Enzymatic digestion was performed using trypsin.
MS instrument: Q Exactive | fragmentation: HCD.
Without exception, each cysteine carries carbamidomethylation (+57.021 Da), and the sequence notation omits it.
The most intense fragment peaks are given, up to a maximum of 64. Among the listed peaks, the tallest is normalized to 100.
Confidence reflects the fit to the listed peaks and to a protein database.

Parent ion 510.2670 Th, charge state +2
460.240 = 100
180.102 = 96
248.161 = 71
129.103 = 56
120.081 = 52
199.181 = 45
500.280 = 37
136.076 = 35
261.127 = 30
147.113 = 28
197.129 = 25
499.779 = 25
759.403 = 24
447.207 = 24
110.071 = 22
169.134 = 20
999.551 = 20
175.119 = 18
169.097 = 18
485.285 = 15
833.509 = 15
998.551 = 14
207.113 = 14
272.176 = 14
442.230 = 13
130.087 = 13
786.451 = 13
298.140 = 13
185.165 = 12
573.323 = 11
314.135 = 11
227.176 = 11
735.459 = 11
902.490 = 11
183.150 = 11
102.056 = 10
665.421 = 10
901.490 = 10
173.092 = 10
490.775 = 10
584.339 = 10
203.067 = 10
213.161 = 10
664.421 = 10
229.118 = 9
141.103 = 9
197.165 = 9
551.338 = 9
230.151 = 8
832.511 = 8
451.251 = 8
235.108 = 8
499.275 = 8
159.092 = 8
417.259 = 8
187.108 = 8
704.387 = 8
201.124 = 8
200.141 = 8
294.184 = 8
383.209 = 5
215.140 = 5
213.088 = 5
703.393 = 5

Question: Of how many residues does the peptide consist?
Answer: It has 8 residues.

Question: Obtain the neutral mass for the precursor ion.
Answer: Computed: 1018.519 Da. Method: (m/z − 1.00728) × 2.

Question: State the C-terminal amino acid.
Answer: K = lysine.

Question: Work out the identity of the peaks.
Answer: 147.11 is y1 +K | 248.16 is y2 +T | 460.24 is y4 +PD | 573.32 is y5 +I | 759.40 is y6 +W | 261.13 is b2 +LM[+15.9949] | 447.21 is b3 +W | 129.10 is y1-H2O | 130.09 is y1-NH3 | 230.15 is y2-H2O | 442.23 is y4-H2O | 197.13 is b2-CH4SO | 383.21 is b3-CH4SO | 314.14 is PDT internal | 159.09 is Imm-W

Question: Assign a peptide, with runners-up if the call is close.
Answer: LM[+15.9949]WIPDTK, 99%

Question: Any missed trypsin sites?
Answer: Zero missed sites.

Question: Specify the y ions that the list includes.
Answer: y1, y2, y4, y5 and y6.